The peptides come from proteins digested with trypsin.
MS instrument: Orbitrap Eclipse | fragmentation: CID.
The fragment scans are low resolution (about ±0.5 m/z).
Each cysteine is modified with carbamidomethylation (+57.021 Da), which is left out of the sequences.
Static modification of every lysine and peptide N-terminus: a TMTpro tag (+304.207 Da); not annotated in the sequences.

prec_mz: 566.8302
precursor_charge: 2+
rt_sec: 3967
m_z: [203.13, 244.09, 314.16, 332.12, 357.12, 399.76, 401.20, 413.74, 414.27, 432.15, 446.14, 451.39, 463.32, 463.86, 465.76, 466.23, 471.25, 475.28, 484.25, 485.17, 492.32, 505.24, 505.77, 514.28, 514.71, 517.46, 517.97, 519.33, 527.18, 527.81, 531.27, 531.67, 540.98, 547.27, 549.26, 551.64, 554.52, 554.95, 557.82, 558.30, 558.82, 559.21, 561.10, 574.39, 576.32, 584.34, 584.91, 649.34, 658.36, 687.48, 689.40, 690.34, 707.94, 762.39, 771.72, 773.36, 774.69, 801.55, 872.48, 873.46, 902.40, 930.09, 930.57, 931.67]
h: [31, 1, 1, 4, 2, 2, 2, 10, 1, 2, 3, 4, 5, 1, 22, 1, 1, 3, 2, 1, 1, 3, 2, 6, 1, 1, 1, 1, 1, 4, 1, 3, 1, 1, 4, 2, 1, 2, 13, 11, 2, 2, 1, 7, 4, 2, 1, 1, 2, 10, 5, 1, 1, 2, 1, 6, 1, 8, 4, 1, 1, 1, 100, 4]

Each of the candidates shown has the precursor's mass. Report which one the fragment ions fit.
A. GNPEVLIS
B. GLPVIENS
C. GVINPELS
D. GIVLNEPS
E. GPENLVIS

D
Ion types: b and y; matched: 3 for A, 4 for B, 3 for C, 11 for D and 1 for E.

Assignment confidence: 99%
Assigned peaks: {"203.13": "y2 +PS", "332.12": "y3 +E", "446.14": "y4 +N", "475.28": "b2 +GI", "574.39": "b3 +V", "687.48": "b4 +L", "801.55": "b5 +N", "930.57": "b6 +E", "557.82": "prec-H2O²⁺", "931.67": "b6 13C"}